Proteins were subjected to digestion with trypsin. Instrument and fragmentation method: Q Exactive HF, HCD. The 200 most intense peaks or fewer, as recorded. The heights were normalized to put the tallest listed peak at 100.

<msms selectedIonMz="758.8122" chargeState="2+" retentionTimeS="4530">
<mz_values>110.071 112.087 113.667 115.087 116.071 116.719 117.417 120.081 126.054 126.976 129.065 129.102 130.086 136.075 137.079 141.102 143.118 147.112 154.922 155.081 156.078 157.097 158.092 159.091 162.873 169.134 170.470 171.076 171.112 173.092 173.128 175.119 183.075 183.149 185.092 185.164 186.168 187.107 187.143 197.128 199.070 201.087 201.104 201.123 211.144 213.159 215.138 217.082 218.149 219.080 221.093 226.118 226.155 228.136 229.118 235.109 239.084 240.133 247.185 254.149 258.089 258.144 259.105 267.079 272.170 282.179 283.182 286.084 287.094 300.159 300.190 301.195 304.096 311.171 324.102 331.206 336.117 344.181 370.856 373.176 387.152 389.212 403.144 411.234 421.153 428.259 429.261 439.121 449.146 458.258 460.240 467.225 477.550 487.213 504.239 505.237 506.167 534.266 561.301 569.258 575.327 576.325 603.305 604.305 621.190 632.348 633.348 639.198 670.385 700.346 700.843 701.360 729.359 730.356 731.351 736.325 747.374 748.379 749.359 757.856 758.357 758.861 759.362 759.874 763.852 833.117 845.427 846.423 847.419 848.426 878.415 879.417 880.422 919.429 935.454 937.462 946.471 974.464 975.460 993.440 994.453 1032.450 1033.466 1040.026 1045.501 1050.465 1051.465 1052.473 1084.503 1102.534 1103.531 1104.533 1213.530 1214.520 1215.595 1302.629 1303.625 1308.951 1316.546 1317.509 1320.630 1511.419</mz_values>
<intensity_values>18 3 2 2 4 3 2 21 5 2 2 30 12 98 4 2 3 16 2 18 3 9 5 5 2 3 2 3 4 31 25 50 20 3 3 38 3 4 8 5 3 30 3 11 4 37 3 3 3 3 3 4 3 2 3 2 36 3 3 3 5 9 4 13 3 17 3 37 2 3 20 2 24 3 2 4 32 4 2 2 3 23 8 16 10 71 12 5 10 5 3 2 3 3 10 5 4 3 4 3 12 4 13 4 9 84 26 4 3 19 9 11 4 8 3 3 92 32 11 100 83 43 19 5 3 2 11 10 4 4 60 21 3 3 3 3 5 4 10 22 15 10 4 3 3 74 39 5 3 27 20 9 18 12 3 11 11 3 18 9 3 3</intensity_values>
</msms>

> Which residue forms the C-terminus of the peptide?
R (arginine).

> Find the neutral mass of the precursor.
Evaluating 2 × (m/z − 1.00728) gives 1515.610 Da.

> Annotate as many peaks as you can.
175.12 is y1 +R | 331.21 is y3 +GV | 428.26 is y4 +P | 575.33 is y5 +F | 632.35 is y6 +G | 747.37 is y7 +D | 878.42 is y8 +M | 993.44 is y9 +D | 1050.47 is y10 +G | 1213.53 is y11 +Y | 1316.55 is y12 +C | 201.09 is b2 +EA | 304.10 is b3 +C | 639.20 is b6 +YGD | 158.09 is y1-NH3 | 411.23 is y4-NH3 | 729.36 is y7-H2O | 730.36 is y7-NH3 | 1032.45 is y10-H2O | 183.08 is b2-H2O | 286.08 is b3-H2O | 449.15 is b4-H2O | 506.17 is b5-H2O | 621.19 is b6-H2O | 173.09 is a2 | 129.10 is int GV-CO | 155.08 is int PG | 157.10 is int GV | 221.09 is int YG | 239.08 is int CY-CO | 254.15 is int PGV | 267.08 is int CY | 324.10 is int CYG | 336.12 is int YGD | 112.09 is immonium R-NH3 | 120.08 is immonium F | 136.08 is immonium Y | 137.08 is immonium Y isotope | 429.26 is y4 isotope | 576.33 is y5 isotope | 633.35 is y6 isotope | 748.38 is y7 isotope | 879.42 is y8 isotope | 880.42 is y8 2nd isotope | 1051.47 is y10 isotope | 1052.47 is y10 2nd isotope

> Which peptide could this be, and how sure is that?
EACYGDMDGFPGVR, probability 0.99

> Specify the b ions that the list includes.
b2, b3 and b6.

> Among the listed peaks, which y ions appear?
y1, y3, y4, y5, y6, y7, y8, y9, y10, y11 and y12.